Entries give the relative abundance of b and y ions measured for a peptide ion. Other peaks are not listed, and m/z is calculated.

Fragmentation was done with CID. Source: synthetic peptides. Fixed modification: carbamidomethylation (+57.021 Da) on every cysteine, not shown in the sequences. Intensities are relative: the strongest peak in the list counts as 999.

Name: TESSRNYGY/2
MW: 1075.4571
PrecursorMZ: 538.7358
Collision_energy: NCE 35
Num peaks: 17
182.081 150 y1
231.098 350 b2
239.103 170 y2
318.130 30 b3
402.166 70 y3
419.688 30 b7^2+
423.691 50 y7^2+
448.199 330 b8^2+
488.212 30 y8^2+
516.209 120 y4
561.263 50 b5
672.310 40 y5
675.306 90 b6
759.342 110 y6
838.369 290 b7
846.374 999 y7
895.390 250 b8

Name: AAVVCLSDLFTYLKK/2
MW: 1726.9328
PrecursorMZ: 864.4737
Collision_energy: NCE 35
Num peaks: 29
275.208 60 y2
341.218 70 b4
388.292 70 y3
456.781 20 y7^2+
501.249 70 b5
514.295 10 y8^2+
551.355 170 y4
557.811 20 y9^2+
614.333 170 b6
652.403 250 y5
694.368 450 y11^2+
701.365 60 b7
743.902 999 y12^2+
793.437 549 y13^2+
799.471 330 y6
816.392 190 b8
828.955 70 y14^2+
912.555 609 y7
929.476 100 b9
1027.582 320 y8
1076.544 110 b10
1114.614 959 y9
1177.592 50 b11
1227.698 490 y10
1340.656 40 b12
1387.729 629 y11
1453.740 60 b13
1486.797 160 y12
1581.834 70 b14

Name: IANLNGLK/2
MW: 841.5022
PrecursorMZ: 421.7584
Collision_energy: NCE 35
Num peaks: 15
147.113 30 y1
185.128 340 b2
260.197 10 y2
299.171 80 b3
317.218 50 y3
329.698 30 y6^2+
365.216 20 y7^2+
412.255 60 b4
431.261 80 y4
526.298 20 b5
544.345 110 y5
583.320 10 b6
658.388 999 y6
696.404 20 b7
729.425 300 y7

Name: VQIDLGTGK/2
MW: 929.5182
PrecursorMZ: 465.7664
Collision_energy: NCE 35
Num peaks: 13
147.113 20 y1
204.134 10 y2
228.134 400 b2
341.218 60 b3
362.203 40 y4
416.232 90 y8^2+
456.245 210 b4
475.287 50 y5
569.329 20 b5
590.314 210 y6
703.398 999 y7
784.420 10 b8
831.457 30 y8

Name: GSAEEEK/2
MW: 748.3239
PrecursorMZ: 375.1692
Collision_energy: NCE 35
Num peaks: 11
145.061 190 b2
147.113 50 y1
276.155 140 y2
303.142 220 y5^2+
345.140 70 b4
346.659 250 y6^2+
405.198 90 y3
474.183 40 b5
534.241 220 y4
603.226 60 b6
605.278 999 y5

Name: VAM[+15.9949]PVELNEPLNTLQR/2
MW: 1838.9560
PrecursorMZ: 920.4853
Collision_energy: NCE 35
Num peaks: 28
303.178 40 y2
318.148 80 b3
415.201 10 b4
416.262 60 y3
514.269 90 b5
517.309 110 y4
542.791 10 y9^2+
631.352 140 y5
643.312 150 b6
663.854 10 y11^2+
744.436 20 y6
756.396 200 b7
761.915 899 y13^2+
835.433 679 y14^2+
841.489 999 y7
870.439 160 b8
970.532 320 y8
999.482 430 b9
1084.575 460 y9
1197.659 330 y10
1209.618 50 b11
1323.661 60 b12
1326.701 310 y11
1424.709 50 b13
1425.770 50 y12
1522.822 599 y13
1537.793 40 b14
1665.852 50 b15

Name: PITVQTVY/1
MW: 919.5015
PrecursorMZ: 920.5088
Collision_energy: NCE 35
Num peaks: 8
312.192 62 b3
411.260 94 b4
510.256 125 y4
539.319 531 b5
609.324 62 y5
640.366 234 b6
710.372 31 y6
739.435 999 b7

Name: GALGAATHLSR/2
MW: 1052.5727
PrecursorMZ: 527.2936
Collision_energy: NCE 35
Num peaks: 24
175.119 30 y1
242.150 50 b3
262.151 100 y2
299.171 30 b4
307.174 20 y5^2+
342.693 160 y6^2+
370.208 110 b5
375.235 130 y3
378.212 80 y7^2+
406.722 559 y8^2+
440.238 30 b10^2+
441.246 90 b6
463.264 999 y9^2+
498.783 190 y10^2+
512.294 380 y4
542.293 40 b7
613.342 360 y5
679.352 80 b8
684.379 609 y6
755.416 190 y7
792.436 150 b9
812.437 450 y8
879.468 40 b10
925.521 30 y9